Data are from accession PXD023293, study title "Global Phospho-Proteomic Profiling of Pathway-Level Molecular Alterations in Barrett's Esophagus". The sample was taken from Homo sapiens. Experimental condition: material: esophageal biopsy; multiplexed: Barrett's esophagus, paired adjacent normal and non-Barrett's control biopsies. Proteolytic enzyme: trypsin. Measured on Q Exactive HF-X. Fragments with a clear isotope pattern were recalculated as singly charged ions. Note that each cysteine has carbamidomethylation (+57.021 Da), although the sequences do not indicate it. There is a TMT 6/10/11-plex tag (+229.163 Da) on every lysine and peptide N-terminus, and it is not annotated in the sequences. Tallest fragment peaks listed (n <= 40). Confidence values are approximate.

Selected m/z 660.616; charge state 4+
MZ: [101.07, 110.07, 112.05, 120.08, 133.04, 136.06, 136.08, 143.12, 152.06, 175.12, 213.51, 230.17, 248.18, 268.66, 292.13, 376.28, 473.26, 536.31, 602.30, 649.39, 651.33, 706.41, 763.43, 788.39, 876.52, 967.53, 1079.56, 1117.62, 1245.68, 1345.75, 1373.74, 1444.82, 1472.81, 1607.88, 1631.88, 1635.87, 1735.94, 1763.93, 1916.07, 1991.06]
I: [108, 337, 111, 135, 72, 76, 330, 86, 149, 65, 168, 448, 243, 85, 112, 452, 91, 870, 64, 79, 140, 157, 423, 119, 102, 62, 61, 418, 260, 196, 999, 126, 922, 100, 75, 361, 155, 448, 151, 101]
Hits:
1. QDESAKQQVYQLGGICK, very strong, 99%
Modified residues: only the fixed ones | Chemical formula: C106[13C]12H194N27[15N]3O35S | Calculated mass: 2638.4357 Da | Intensity explained: 80% | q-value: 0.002 | Protein match: Plakophilin-1 (PKP1, Q13835) | Organism: Homo sapiens | Observed mass: 2638.435 Da | Termini: one end was not made by the enzyme
Annotated peaks:
- immonium Q, 101.07
- immonium C(cam), 133.04
- immonium Y, 136.08
- intact tag, 230.17
- y2^2, 268.66
- int(YQ), 292.13
- y1, 376.28
- b2, 473.26
- y2, 536.31
- b3, 602.30
- y3, 649.39
- y4, 706.41
- y5, 763.43
- y6, 876.52
- b13^2, 967.53
- b6, 1117.62
- b7, 1245.68
- a8, 1345.75
- b8, 1373.74
- a9, 1444.82
- b9, 1472.81
- a10, 1607.88
- b10, 1635.87
- a11, 1735.94
- b11, 1763.93
- b14, 1991.06